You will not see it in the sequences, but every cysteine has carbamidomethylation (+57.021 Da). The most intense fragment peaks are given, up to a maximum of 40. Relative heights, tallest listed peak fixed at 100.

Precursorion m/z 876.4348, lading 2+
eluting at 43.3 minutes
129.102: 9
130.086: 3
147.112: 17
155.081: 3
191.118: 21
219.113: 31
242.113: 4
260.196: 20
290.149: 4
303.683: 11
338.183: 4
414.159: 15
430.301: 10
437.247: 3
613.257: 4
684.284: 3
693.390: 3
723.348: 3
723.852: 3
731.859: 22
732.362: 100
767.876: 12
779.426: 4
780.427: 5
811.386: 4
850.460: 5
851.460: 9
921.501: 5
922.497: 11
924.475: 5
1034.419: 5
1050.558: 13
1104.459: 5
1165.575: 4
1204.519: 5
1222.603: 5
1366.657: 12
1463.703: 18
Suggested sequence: AFAPGSGDQAASFDAVLK (90%)
Molecular formula: C78H118N20O26
Calculated mass: 1750.8526 Da
Explained intensity: 42%
Bonds covered: 8 of 17
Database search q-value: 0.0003
Precursor neutral mass: 1750.855 Da
Ions assigned:
129.102: 9 y(1)-H2O
130.086: 3 y(1)-NH3
147.112: 17 y(1)
155.081: 3 ?
191.118: 21 a(2)
219.113: 31 b(2)
242.113: 4 int. PGS
260.196: 20 y(2)
290.149: 4 b(3)
303.683: 11 ?
338.183: 4 ?
414.159: 15 int. PGSGD
430.301: 10 y(4)
437.247: 3 ?
613.257: 4 ?
684.284: 3 ?
693.390: 3 ?
723.348: 3 y(15)-NH3 2+
723.852: 3 y(15)-NH3 2+ isotope
731.859: 22 y(15) 2+
732.362: 100 ?
767.876: 12 ?
779.426: 4 y(7)
780.427: 5 ?
811.386: 4 ?
850.460: 5 y(8)
851.460: 9 ?
921.501: 5 y(9)
922.497: 11 ?
924.475: 5 ?
1034.419: 5 ?
1050.558: 13 ?
1104.459: 5 ?
1165.575: 4 ?
1204.519: 5 ?
1222.603: 5 ?
1366.657: 12 ?
1463.703: 18 ?

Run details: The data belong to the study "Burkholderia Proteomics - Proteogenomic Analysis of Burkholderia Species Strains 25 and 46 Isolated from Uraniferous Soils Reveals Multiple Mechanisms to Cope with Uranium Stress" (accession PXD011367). Sampled organism(s): Burkholderia sp. H5.7(2011). Recorded for this sample: strain: SRS-46; genome: SAMN08567954; material: cells; treatment: untreated (no uranium); dose: 0 µM uranium; time: 1 day; medium: 4 M medium with 0.04% yeast extract. Proteolytic enzyme: trypsin. The spectra were recorded on Q Exactive.